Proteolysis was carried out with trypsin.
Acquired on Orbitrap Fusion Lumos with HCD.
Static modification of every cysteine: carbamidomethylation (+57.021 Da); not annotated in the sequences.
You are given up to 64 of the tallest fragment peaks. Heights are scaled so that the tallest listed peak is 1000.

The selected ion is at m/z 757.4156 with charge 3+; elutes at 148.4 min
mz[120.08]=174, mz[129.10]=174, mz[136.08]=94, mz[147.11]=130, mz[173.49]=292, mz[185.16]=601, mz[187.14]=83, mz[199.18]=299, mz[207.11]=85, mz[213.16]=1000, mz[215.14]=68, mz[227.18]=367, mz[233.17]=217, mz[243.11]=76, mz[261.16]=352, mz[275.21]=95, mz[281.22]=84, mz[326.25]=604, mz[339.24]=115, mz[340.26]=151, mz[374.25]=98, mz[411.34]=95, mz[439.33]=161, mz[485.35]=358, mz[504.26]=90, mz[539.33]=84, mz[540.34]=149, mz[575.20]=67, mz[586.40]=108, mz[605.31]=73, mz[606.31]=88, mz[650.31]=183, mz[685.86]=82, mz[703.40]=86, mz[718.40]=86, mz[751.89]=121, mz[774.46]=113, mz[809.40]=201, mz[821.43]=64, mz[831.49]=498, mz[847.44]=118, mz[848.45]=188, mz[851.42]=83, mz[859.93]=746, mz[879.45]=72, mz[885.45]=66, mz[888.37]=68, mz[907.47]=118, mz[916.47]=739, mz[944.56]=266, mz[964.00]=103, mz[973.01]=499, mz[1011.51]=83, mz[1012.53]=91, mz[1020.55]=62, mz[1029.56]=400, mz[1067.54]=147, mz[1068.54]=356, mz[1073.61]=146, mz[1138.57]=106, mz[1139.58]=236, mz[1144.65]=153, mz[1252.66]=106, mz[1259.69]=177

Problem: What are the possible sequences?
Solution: VLLLLTDDQDAELGGMTPLKK
Certainty: 99%

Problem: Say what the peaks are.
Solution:
213.16  b2
859.93  y16^2
916.47  y17^2
326.25  b3
185.16  a2
973.01  y18^2
831.49  y8
1029.56  y19^2
227.18  int(LL)
485.35  y4
199.18  int(LL-CO)
944.56  y9
809.40  y15^2
1259.69  y12
129.10  y1-H2O
439.33  b4
1144.65  y11
340.26  int(LLL)
1073.61  y10
147.11  y1
751.89  y14^2
907.47  y17-H2O^2
339.24  int(PLK)
774.46  y7
586.40  y5
964.00  y18-H2O^2
275.21  y2
411.34  a4
187.14  int(LT-CO)
851.42  y16-NH3^2
685.86  y13-NH3^2
215.14  int(LT)
1020.55  y19-H2O^2

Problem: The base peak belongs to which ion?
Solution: m/z 213.16 represents b2, namely the first 2 residues (VL), charge 1+.

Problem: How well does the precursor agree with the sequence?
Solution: The expected m/z is 757.4153, making the error +0.5 ppm.

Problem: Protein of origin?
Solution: N-acetylglucosamine-6-sulfatase (Gns, Q8BFR4), residues 41 to 61.